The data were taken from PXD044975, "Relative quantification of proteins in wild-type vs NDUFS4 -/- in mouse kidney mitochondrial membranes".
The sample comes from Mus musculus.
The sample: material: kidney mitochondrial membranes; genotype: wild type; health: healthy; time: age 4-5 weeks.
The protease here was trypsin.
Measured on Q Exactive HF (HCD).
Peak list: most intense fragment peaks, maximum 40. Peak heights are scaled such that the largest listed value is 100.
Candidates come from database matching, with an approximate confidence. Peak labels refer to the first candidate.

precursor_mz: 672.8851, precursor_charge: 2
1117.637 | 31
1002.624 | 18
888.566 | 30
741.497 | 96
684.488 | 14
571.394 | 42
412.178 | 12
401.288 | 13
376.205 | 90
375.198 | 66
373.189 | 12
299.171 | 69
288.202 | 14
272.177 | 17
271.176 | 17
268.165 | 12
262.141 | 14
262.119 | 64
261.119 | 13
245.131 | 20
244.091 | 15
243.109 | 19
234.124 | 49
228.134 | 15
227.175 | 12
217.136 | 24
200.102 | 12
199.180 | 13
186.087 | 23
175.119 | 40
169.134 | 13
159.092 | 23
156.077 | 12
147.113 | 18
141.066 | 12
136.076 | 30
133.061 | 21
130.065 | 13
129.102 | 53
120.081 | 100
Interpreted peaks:
y1: 175.12
y2: 288.20
y3: 401.29
y5: 571.39
y7: 741.50
y8: 888.57
y10: 1117.64
b3: 228.13
y2-NH3: 271.18
imm. F: 120.08
ID: AGVDNFGLGLLLR
Posterior probability: 0.99
Modified residues: none
Chemical formula: C61H101N17O17
Mass error: -0.4 ppm
Explained intensity: 34%
Cleavages seen: 7 of 12
Organism: Mus musculus
Observed mass: 1343.756 Da
Peptide ends: one end was not made by the enzyme
Order not fixed by the main ion series: A1-V3, D4-N5, G7-L8, G9-L10